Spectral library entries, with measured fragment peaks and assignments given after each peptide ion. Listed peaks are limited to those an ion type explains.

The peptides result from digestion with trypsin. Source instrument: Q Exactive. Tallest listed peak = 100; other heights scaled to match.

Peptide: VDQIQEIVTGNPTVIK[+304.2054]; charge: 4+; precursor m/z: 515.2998
101.071 32 immonium Q
102.055 17 immonium E
215.102 12 b2
273.119 20 TGN internal
305.210 17 intact tag
343.162 41 b3
357.176 7 DQI internal
371.191 8 IQE internal
372.189 6 VTGN internal
431.287 7 y5²⁺
451.314 100 y1
456.247 6 b4
564.397 57 y2
584.307 7 b5
663.465 17 y3
695.332 17 b6-H2O
713.341 17 b6
861.577 9 y5
Conf.: 99%

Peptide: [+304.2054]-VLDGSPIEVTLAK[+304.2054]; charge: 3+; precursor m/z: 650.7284
102.055 22 immonium E
305.209 26 intact tag
376.284 6 a1
404.276 49 b1
451.313 100 y1
517.363 33 b2
522.351 87 y2
632.383 23 b3
635.429 26 y3
689.404 7 b4
736.478 24 y4
748.437 7 a5
758.429 47 b5-H2O
776.441 86 b5
835.544 8 y5
986.579 42 b7
1115.621 34 b8
Conf.: 99%

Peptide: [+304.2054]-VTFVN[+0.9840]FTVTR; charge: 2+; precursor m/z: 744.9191
112.087 5 immonium R-NH3
158.092 7 y1-NH3
175.119 45 y1
259.139 7 y2-NH3
276.166 6 y2
376.283 5 a1
404.278 53 b1
487.311 14 b2-H2O
505.325 5 b2
623.350 100 y5
652.390 6 b3
738.379 31 y6
751.465 6 b4
866.488 6 b5
984.514 5 y8
1085.557 19 y9
1086.557 20 y9+i
Conf.: 99%

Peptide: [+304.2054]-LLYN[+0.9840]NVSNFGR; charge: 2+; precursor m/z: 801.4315
112.087 6 immonium R-NH3
136.075 9 immonium Y
158.092 6 y1-NH3
175.118 34 y1
232.140 6 y2
305.208 23 intact tag
390.297 24 a1
418.290 100 b1
531.372 36 b2
679.347 9 y6
776.364 7 y7-NH3
793.393 76 y7
809.463 19 b4
908.417 17 y8
923.502 9 b5
1022.566 8 b6
1071.477 55 y9
1184.568 70 y10
Conf.: 99%

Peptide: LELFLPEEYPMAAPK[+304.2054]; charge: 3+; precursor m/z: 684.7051
102.055 6 immonium E
136.076 51 immonium Y
199.108 9 PE-CO internal
201.105 28 PM-CO internal
215.139 23 a2
227.102 38 PE internal
229.100 18 PM internal
233.164 5 LF-CO internal
243.133 46 b2
259.092 20 EE internal
261.159 8 LF internal
274.687 27 y2²⁺
300.136 20 PMA internal
356.144 45 PEE internal
356.217 30 b3
390.201 9 ELF internal
451.314 45 y1
503.284 7 b4
519.207 11 PEEY internal
548.367 100 y2
619.406 6 y3
690.433 7 y4
918.529 10 y6
Conf.: 99%